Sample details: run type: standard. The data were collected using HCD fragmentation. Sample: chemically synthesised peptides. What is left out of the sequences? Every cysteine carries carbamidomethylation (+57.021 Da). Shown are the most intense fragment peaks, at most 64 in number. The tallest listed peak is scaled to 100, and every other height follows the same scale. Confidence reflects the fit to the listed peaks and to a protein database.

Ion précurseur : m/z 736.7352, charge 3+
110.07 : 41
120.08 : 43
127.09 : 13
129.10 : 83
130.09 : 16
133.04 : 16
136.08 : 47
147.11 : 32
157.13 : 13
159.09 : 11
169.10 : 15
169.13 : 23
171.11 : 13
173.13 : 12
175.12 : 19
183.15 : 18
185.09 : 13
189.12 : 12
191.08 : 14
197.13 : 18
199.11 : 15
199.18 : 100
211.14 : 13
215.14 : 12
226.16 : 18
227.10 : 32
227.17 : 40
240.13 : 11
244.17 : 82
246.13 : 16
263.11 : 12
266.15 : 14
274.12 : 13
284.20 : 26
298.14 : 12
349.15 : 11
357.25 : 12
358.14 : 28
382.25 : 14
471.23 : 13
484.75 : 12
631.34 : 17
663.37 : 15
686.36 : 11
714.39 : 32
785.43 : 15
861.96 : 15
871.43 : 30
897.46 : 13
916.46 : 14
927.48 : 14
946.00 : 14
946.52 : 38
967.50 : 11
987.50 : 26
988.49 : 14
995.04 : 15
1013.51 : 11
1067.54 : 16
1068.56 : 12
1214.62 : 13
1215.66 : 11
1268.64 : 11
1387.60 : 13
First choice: LLGASGNPVGKGAVAMAPEMLPK
Match confidence: 0.99
Modifications: none; Elemental formula: C97H166N26O28S2; Theoretical neutral mass: 2207.1806 Da; Order taken from the database: S5-K11, G12-V14, P18-M20
Peaks accounted for:
147.11  y1
244.17  y2
357.25  y3
714.39  y6
785.43  y7
916.46  y8
987.50  y9
1214.62  y12
927.48  y19 2+
227.17  b2
284.20  b3
129.10  y1-H2O
130.09  y1-NH3
226.16  y2-H2O
1068.56  y10-H2O
199.18  a2
274.12  int. AMA
298.14  int. APE
358.14  int. PEM
382.25  int. PVGK
471.23  int. PEML